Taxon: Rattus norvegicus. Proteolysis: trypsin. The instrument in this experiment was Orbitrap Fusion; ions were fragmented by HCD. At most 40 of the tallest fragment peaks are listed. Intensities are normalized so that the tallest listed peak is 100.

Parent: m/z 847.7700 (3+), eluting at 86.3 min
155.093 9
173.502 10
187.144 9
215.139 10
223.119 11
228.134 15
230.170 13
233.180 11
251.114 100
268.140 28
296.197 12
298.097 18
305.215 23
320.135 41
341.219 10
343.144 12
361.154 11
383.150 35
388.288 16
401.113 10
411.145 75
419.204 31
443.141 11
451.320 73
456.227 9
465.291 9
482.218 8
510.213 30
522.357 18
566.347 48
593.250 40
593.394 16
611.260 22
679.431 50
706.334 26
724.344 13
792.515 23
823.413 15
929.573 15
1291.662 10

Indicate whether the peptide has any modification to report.
Yes, this peptide has acetylation on the N-terminus, carbamidomethylation on C3, carbamidomethylation on C13 and a TMTpro tag on K19.

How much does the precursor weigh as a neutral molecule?
2540.288 Da, which is the difference m/z − 1.00728 multiplied by 3.

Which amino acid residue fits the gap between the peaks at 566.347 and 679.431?
A gap of 113.084 fits leucine or isoleucine (L/I), residue mass 113.084.

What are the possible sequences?
(+42.01)-AHC(+57.02)VTLVQLSVSC(+57.02)DHLIDK(+304.21)
Assignment confidence: 90%
Runners-up: n/a

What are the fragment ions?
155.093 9 n/a
173.502 10 n/a
187.144 9 internal-TL-CO
215.139 10 internal-TL
223.119 11 a2
228.134 15 internal-VQ
230.170 13 n/a
233.180 11 n/a
251.114 100 b2
268.140 28 n/a
296.197 12 n/a
298.097 18 internal-HC(+57.02)
305.215 23 intact tag
320.135 41 n/a
341.219 10 internal-LVQ
343.144 12 internal-C(+57.02)VT-H2O
361.154 11 internal-C(+57.02)VT
383.150 35 a3
388.288 16 n/a
401.113 10 n/a
411.145 75 b3
419.204 31 n/a
443.141 11 n/a
451.320 73 y1
456.227 9 n/a
465.291 9 y5++
482.218 8 a4
510.213 30 b4
522.357 18 n/a
566.347 48 y2
593.250 40 b5-H2O
593.394 16 n/a
611.260 22 b5
679.431 50 y3
706.334 26 b6-H2O
724.344 13 b6
792.515 23 y4
823.413 15 b7
929.573 15 y5
1291.662 10 y8

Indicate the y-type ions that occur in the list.
y1, y2, y3, y4, y5 and y8.

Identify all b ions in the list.
b2, b3, b4, b5, b6 and b7.

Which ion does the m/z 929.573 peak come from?
m/z 929.573 is identified as y5, representing the last 5 residues (HLIDK), charge 1+.

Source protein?
Copine-1 (Cpne1, D4A1R8), residues 2 to 20.